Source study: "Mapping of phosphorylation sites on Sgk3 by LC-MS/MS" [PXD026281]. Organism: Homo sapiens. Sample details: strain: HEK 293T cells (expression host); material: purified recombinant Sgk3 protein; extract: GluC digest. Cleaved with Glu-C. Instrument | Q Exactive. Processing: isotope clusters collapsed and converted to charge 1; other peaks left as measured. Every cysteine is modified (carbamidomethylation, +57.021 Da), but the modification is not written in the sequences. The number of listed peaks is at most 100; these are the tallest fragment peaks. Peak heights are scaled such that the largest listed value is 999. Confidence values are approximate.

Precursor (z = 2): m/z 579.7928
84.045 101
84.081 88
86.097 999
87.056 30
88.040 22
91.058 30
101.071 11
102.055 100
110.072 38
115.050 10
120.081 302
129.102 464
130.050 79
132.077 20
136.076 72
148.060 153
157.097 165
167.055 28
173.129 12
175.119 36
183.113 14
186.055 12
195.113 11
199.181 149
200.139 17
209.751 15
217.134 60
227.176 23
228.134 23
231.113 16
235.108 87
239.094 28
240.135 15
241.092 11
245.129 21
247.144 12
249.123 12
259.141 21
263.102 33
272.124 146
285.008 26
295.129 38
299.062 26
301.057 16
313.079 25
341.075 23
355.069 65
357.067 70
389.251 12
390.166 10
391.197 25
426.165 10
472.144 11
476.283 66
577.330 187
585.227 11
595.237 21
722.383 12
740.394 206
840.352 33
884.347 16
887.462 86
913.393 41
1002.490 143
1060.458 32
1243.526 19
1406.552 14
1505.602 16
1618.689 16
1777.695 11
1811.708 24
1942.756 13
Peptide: GVDFYTSITR, 0.99
Modifications: none
Chemical formula: C52H79N13O17
Monoisotopic mass: 1157.5717 Da
Explained intensity: 64%
Bond coverage: 7 of 9
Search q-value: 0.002
Measured neutral mass: 1157.571 Da
Cleavage: one end was not made by the enzyme
Annotated peaks: 86.097 -> L/I immonium, 129.102 -> a2, 120.081 -> F immonium, 740.394 -> y6, 577.330 -> y5, 157.097 -> b2, 272.124 -> b3, 1002.490 -> y8, 235.108 -> internal DF-CO, 887.462 -> y7, 136.076 -> Y immonium, 476.283 -> y4, 175.119 -> y1, 263.102 -> internal DF, 88.040 -> D immonium, 259.141 -> y2-NH3, 389.251 -> y3, 722.383 -> y6-H2O, 426.165 -> internal DFY